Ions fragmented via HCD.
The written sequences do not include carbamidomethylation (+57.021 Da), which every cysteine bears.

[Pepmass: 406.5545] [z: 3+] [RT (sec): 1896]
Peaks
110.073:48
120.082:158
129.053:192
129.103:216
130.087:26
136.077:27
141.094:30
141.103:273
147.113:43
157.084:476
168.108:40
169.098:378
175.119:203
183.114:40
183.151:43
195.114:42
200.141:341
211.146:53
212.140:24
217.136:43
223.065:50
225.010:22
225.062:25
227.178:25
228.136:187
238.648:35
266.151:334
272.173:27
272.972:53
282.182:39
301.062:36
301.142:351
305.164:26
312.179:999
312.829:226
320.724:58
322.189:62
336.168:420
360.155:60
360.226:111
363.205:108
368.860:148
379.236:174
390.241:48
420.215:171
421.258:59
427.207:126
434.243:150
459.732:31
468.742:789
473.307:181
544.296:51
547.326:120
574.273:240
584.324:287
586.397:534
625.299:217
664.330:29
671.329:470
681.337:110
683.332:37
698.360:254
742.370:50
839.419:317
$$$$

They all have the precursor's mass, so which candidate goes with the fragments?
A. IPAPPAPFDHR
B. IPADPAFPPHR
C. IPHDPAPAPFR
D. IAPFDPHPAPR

The answer is A. In terms of matched b and y ions, the counts are 14 for A, 5 for B, 3 for C and 4 for D.

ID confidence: very strong, 99%
Fragment matches:
mz,ion
175.119,y1
312.179,y2
427.207,y3
574.273,y4
671.329,y5
336.168,y5²⁺
742.370,y6
839.419,y7
420.215,y7²⁺
468.742,y8²⁺
312.829,y8³⁺
368.860,y10³⁺
211.146,b2
282.182,b3
379.236,b4
547.326,b6
459.732,y8-H2O²⁺
183.151,a2
141.103,int(PA-CO)
169.098,int(PA)
195.114,int(PP)
266.151,int(PAP)
360.155,int(PFD)
363.205,int(PAPP)
434.243,int(PAPPA)
625.299,int(PPAPFD)
110.073,imm(H)
120.082,imm(F)